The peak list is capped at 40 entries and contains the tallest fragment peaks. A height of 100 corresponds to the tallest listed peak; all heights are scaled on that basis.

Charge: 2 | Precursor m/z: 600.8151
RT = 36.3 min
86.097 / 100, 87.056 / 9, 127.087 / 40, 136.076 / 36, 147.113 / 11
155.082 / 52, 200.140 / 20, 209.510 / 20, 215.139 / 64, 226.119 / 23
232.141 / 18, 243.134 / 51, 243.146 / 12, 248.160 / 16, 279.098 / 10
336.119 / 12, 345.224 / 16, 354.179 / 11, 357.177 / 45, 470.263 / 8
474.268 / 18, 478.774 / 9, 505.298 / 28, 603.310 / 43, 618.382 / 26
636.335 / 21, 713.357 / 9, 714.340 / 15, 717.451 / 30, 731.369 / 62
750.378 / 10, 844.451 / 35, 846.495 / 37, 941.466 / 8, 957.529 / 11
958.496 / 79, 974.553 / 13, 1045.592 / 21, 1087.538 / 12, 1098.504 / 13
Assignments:
* 232.141 = y2 +GR
* 345.224 = y3 +L
* 474.268 = y4 +E
* 603.310 = y5 +E
* 731.369 = y6 +Q
* 844.451 = y7 +L
* 958.496 = y8 +N
* 1087.538 = y9 +E
* 243.134 = b2 +LE
* 357.177 = b3 +N
* 470.263 = b4 +L
* 713.357 = y6-H2O
* 714.340 = y6-NH3
* 941.466 = y8-NH3
* 215.139 = a2
* 86.097 = immonium L/I
* 87.056 = immonium N
Putative peptide: LENLQEELGR (99%)
Modifications: none | Molecular formula: C50H85N15O19 | Mass error: +0.9 ppm | From protein: Long-chain acyl-[acyl-carrier-protein] reductase (sll0209, Q55687) | Measured neutral mass: 1199.616 Da

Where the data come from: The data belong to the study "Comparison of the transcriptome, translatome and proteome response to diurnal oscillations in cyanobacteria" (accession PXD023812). The sample was sourced from Synechocystis sp. PCC 6803 substr. GT-I. Conditions of this sample: strain: PCC 6803 substrain GT-I; material: cells; medium: BG-11; setting: turbidostat photobioreactor, artificial day-night light regime, 7% CO2. Proteins were subjected to digestion with trypsin. MS2 spectra: HCD, acquired on Q Exactive HF.